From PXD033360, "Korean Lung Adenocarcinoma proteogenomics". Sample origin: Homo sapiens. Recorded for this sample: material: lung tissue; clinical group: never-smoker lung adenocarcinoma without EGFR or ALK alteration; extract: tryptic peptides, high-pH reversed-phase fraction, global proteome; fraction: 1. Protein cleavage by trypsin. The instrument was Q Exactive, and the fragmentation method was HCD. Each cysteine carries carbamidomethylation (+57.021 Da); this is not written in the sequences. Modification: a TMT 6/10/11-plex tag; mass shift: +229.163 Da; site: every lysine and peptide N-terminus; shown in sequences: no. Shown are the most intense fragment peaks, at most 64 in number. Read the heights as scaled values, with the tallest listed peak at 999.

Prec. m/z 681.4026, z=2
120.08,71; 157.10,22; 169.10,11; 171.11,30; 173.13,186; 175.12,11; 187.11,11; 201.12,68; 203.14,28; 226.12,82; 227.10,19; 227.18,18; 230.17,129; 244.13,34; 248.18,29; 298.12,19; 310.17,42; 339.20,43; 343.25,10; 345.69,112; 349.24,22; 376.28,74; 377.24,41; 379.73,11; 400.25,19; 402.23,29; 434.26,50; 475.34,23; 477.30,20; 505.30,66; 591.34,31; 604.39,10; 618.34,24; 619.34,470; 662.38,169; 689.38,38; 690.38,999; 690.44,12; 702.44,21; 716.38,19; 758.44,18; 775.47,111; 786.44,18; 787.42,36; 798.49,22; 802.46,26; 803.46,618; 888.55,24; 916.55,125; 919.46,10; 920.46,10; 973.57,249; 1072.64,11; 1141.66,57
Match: FGANAILGVSLA
Confidence: 99%
PTMs: only the fixed ones | Error: -0.8 ppm | Bond coverage: 10 of 11 | Cleavage: one end was not made by the enzyme
Identified fragments:
y2: 203.14
b1: 377.24
b2: 434.26
b3: 505.30
b4: 619.34
b5: 690.38
b6: 803.46
b7: 916.55
b8: 973.57
b9: 1072.64
b6-17: 786.44
b10-18: 1141.66
a1: 349.24
a3: 477.30
a4: 591.34
a5: 662.38
a6: 775.47
a7: 888.55
internal GV: 157.10
internal VS-18: 169.10
internal LG: 171.11
internal SL-28: 173.13
internal VS: 187.11
internal SL: 201.12
internal GVS-18: 226.12
internal IL: 227.18
internal GVS: 244.13
F immonium: 120.08
intact tag: 230.17